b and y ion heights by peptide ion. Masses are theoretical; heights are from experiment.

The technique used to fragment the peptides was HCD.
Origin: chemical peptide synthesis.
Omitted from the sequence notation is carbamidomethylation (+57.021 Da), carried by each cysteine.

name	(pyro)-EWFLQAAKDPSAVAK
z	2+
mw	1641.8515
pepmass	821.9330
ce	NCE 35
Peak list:
147.113; 240 y1
218.150; 330 y2
298.119; 120 b2
317.218; 110 y3
388.255; 70 y4
445.187; 999 b3
479.272; 30 y10^2+
543.301; 50 y11^2+
558.271; 350 b4
572.340; 939 y6
599.843; 60 y12^2+
673.377; 70 y13^2+
686.330; 100 b5
687.367; 180 y7
757.367; 180 b6
815.462; 140 y8
828.404; 70 b7
886.499; 250 y9
957.536; 390 y10
1071.526; 300 b9
1085.595; 120 y11
1198.679; 50 y12
1255.611; 30 b11
1326.648; 90 b12
1425.716; 50 b13
END

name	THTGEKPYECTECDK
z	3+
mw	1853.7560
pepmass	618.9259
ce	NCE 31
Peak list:
147.113; 140 y1
239.114; 999 b2
262.140; 80 y2
340.162; 130 b3
397.183; 20 b4
422.170; 160 y3
457.722; 20 b8^2+
522.243; 10 b9^2+
526.226; 60 b5
551.213; 70 y4
601.229; 170 y9^2+
652.261; 120 y5
652.782; 10 b11^2+
654.321; 40 b6
665.276; 130 y10^2+
717.304; 20 b12^2+
729.797; 10 y11^2+
758.308; 190 y12^2+
808.832; 629 y13^2+
812.291; 210 y6
877.361; 10 y14^2+
941.334; 200 y7
1043.479; 10 b9
1104.397; 110 y8
1201.450; 500 y9
1329.545; 10 y10
END

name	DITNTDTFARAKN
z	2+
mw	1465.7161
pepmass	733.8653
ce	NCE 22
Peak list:
229.118; 285 b2
330.166; 143 b3
545.257; 143 b5
569.286; 143 y10^2+
619.810; 999 y11^2+
667.839; 428 b12^2+
676.352; 285 y12^2+
807.447; 143 y7
END

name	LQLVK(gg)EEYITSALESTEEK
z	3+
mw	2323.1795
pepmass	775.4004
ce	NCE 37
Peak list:
147.113; 110 y1
203.103; 20 y3^2+
242.150; 999 b2
276.155; 180 y2
355.234; 330 b3
405.198; 110 y3
454.302; 60 b4
506.246; 200 y4
593.278; 460 y5
696.440; 20 b5
722.320; 340 y6
825.483; 20 b6
835.404; 290 y7
906.441; 200 y8
954.525; 30 b7
993.474; 260 y9
1094.521; 290 y10
1117.589; 50 b8
1207.605; 60 y11
1370.669; 30 y12
END